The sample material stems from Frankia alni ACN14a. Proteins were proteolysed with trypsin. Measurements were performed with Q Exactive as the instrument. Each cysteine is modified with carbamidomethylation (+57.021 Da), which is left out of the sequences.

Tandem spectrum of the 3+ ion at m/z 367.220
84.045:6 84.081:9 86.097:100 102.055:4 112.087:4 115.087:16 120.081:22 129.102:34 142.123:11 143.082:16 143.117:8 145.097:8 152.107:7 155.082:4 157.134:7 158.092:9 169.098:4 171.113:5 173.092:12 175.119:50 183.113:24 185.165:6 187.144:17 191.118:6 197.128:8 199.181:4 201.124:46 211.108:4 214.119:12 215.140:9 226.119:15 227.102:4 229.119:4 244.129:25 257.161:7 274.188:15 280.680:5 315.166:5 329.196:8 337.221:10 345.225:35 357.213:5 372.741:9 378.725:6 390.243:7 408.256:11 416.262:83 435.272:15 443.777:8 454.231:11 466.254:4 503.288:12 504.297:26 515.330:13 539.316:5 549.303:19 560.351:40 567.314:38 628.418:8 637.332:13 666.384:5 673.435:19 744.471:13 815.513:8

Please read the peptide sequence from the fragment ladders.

Neutral mass 1098.638 Da (precursor m/z 367.220, 3+).

y-ion series, C-terminus onward, starting at 19.018 (water plus a proton):
y1 175.119: +156.101 = R
y2 274.188: +99.069 = V
y3 345.225: +71.037 = A
y4 416.262: +71.037 = A
y5 515.330: +99.068 = V
y6 628.418: +113.088 = L/I
What remains between the final y ion and the whole peptide (MH+)? 471.23 = a gap, left open

The steps fix <gap 471.23>LVAAVR, where a mass stands for residues that they leave open. L stands for leucine or isoleucine, which have the same mass.

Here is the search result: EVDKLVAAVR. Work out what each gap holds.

Gap 471.23 -> EVDK (471.233)
Calculated mass 1098.640 Da; observed 1098.638 Da.

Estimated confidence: secure, 99%
Interpreted peaks: y_1 +R at 175.119; y_2 +V at 274.188; y_3 +A at 345.225; y_4 +A at 416.262; y_5 +V at 515.330; y_6 +L at 628.418; b_2 +EV at 229.119; y_1-17 at 158.092; y_2-17 at 257.161; b_2-18 at 211.108; b_4-18 at 454.231; b_5-18 at 567.314; b_6-18 at 666.384; a_1 at 102.055; a_2 at 201.124; int. AA-28 at 115.087; int. AA at 143.082; int. VA-28 at 143.117; int. VA at 171.113; int. DK at 244.129; E-18 immonium at 84.045; K-17 immonium at 84.081; L/I immonium at 86.097; R-17 immonium at 112.087
Looks chimeric with: LTAAALGLSKR (3+), giving b_2 at 215.140; b_4 at 357.213; y_5 at 560.351; y_6 at 673.435; y_7 at 744.471; y_8 at 815.513